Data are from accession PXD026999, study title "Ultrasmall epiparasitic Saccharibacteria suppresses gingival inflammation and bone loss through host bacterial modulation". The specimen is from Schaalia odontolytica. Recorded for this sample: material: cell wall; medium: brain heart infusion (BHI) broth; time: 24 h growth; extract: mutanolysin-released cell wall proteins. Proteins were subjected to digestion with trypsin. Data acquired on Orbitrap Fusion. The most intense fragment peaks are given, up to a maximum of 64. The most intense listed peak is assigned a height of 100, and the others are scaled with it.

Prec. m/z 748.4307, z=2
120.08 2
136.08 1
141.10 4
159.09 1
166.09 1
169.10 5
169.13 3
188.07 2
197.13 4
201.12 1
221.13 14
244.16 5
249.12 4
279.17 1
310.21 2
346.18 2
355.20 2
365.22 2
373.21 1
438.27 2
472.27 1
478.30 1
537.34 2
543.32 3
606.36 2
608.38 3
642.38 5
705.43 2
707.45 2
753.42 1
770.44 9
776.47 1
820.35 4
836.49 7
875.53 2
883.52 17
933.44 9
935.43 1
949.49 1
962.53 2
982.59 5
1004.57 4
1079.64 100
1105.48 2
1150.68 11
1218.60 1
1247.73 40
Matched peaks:
y2: 244.16
y3: 373.21
y4: 472.27
y5: 543.32
y6: 642.38
y7: 770.44
y8: 883.52
y9: 982.59
y10: 1079.64
y11: 1150.68
y12: 1247.73
b2: 249.12
b3: 346.18
y3-H2O: 355.20
y7-NH3: 753.42
a2: 221.13
internal PA-CO: 141.10
internal PA: 169.10
internal PV-CO: 169.13
internal PV: 197.13
internal PVI: 310.21
internal PAPV: 365.22
internal PVIQ: 438.27
internal PAPVI: 478.30
internal PVIQV: 537.34
internal PAPVIQ: 606.36
imm(F): 120.08
First choice: TFPAPVIQVAVEPK (99%)
Modifications: none; Theoretical neutral mass: 1494.8446 Da; Species: Schaalia odontolytica; Cleavage: one end was not made by the enzyme; Residues the ladder does not order: T1-F2, P13-K14